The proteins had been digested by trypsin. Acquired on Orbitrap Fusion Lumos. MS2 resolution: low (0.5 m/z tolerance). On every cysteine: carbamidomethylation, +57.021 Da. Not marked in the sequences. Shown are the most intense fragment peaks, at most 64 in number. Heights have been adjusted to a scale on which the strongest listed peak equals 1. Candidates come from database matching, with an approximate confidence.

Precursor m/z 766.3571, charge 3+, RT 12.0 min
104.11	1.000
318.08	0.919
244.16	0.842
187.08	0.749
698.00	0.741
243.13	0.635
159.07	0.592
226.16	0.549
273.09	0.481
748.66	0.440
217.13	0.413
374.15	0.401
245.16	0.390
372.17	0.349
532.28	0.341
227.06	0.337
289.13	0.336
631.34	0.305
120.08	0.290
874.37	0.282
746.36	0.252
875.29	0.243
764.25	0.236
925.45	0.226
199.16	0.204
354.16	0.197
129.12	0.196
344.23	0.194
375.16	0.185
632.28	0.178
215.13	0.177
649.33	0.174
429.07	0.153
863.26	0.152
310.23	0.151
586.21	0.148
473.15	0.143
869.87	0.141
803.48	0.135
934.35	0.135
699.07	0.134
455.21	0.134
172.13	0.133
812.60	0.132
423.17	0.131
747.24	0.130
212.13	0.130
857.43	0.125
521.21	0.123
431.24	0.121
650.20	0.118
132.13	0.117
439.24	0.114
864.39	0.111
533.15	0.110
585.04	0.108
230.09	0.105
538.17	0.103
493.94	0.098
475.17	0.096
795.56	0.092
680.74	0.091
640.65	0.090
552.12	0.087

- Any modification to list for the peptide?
  Nope.

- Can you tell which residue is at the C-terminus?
  K (lysine).

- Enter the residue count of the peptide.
  A total of 19 residues.

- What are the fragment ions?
  y2 +PK = 244.16 | y3 +K = 372.17 | y4 +C = 532.28 | y5 +V = 631.34 | y6 +D = 746.36 | y9++ +FFQ = 585.04 | y10++ +E = 649.33 | y11++ +P = 698.00 | y12++ +T = 748.66 | y13++ +Q = 812.60 | y14++ +N = 869.87 | b2 +DA = 187.08 | b3 +M = 318.08 | b4 +L = 431.24 | y1-H2O = 129.12 | y2-H2O = 226.16 | y7-NH3 = 857.43 | a2 = 159.07 | y7 or b15-H2O++ = 874.37 | imm. M = 104.11 | imm. F = 120.08 | y4 M+1 = 533.15 | y6 M+1 = 747.24

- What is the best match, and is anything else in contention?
  DAMLENQTPEFFQDVCKPK
Confidence in the match: 0.99

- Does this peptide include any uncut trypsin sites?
  No, none.

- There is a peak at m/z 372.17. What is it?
  At m/z 372.17: y3, corresponding to the last 3 residues (KPK), charge 1+.

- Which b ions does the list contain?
  b2, b3 and b4.